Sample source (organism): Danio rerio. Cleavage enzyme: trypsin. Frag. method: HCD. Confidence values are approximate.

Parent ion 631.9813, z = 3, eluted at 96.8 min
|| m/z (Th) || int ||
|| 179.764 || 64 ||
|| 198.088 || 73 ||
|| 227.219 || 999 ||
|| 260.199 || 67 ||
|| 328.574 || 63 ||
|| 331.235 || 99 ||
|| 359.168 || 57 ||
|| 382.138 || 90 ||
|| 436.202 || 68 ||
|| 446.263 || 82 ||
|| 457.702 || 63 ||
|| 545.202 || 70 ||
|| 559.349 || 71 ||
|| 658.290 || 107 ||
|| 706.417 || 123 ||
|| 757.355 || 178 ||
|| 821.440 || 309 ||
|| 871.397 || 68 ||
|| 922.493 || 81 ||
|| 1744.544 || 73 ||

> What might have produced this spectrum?
LN(deam)EHYVNTTDFLDAIK
Probability correct: 90%

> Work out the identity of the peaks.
[(821.440, "y(7)+"), (757.355, "b(6)+"), (706.417, "y(6)+"), (658.290, "b(5)+"), (331.235, "y(3)+"), (382.138, "N(deam)EH internal"), (446.263, "y(4)+"), (922.493, "y(8)+"), (559.349, "y(5)+"), (545.202, "N(deam)EHY internal"), (871.397, "b(7)+"), (436.202, "b(7)++"), (260.199, "y(2)+")]

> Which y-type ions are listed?
y2, y3, y4, y5, y6, y7 and y8.

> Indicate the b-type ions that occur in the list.
b5, b6 and b7.